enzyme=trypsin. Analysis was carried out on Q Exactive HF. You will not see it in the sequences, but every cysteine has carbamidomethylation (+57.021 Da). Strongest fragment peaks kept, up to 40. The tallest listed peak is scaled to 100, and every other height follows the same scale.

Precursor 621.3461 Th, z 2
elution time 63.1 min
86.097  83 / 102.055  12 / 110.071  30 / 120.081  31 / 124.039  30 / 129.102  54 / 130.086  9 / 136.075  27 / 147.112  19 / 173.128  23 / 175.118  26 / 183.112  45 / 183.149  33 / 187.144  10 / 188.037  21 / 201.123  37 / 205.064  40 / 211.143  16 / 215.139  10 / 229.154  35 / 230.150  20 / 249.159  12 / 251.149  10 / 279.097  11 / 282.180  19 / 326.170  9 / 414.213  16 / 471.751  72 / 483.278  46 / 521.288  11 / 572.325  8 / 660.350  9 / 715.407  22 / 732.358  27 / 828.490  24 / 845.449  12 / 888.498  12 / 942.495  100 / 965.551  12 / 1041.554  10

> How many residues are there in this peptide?
Number of residues: 10.

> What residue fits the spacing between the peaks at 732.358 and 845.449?
Between the peaks lies a gap of 113.091, matching leucine or isoleucine (L/I), for which the residue mass is 113.084.

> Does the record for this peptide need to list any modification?
No, none to report.

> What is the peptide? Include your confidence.
VTVPLCIFHR (confidence 99%)

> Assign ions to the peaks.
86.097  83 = Imm-L/I / 102.055  12 = none / 110.071  30 = Imm-H / 120.081  31 = Imm-F / 124.039  30 = none / 129.102  54 = none / 130.086  9 = none / 136.075  27 = none / 147.112  19 = none / 173.128  23 = a2+ / 175.118  26 = y1+ / 183.112  45 = b2-H2O+ / 183.149  33 = internal PL-CO / 187.144  10 = none / 188.037  21 = none / 201.123  37 = b2+ / 205.064  40 = none / 211.143  16 = internal PL / 215.139  10 = none / 229.154  35 = none / 230.150  20 = none / 249.159  12 = none / 251.149  10 = none / 279.097  11 = none / 282.180  19 = b3-H2O+ / 326.170  9 = none / 414.213  16 = none / 471.751  72 = y7++ / 483.278  46 = none / 521.288  11 = y8++ / 572.325  8 = y4+ / 660.350  9 = none / 715.407  22 = none / 732.358  27 = y5+ / 828.490  24 = none / 845.449  12 = y6+ / 888.498  12 = none / 942.495  100 = y7+ / 965.551  12 = none / 1041.554  10 = y8+